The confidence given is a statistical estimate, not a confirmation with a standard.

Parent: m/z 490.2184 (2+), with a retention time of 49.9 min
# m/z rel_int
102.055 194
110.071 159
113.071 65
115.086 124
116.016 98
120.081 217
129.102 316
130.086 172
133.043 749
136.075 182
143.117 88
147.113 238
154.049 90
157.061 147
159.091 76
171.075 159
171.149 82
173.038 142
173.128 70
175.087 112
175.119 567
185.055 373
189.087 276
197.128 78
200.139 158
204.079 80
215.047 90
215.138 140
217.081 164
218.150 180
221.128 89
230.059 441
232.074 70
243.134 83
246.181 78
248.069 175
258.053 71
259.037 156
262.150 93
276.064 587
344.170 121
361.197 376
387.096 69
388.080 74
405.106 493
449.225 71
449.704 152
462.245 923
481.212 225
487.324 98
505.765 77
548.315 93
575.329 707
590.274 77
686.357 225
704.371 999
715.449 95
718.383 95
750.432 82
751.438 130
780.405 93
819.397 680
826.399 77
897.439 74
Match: C[+57.0215]DELTWR
Match probability: 0.99
Chemical formula: C41H62N12O14S
Calculated mass: 978.4229 Da
Precursor error: -0.7 ppm
Backbone bonds with an ion: 6 of 6
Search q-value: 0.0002
Precursor neutral mass: 978.422 Da
Order taken from the database: none
Matched peaks: {"y1": 175.119, "y2": 361.197, "y3": 462.245, "y4": 575.329, "y5": 704.371, "y6": 819.397, "b2": 276.064, "b3": 405.106, "y2-NH3": 344.170, "y5-H2O": 686.357, "b2-H2O": 258.053, "b3-H2O": 387.096, "a1": 133.043, "a2": 248.069, "precursor-H2O^2": 481.212, "internal LT-H2O": 197.128, "internal LT": 215.138, "internal EL": 243.134, "imm. E": 102.055, "imm. W": 159.091}

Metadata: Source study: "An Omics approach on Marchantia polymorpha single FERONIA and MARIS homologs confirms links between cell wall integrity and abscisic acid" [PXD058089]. Organism(s): Marchantia polymorpha. Protein digestion was performed with trypsin. Acquired on Q Exactive Plus with HCD.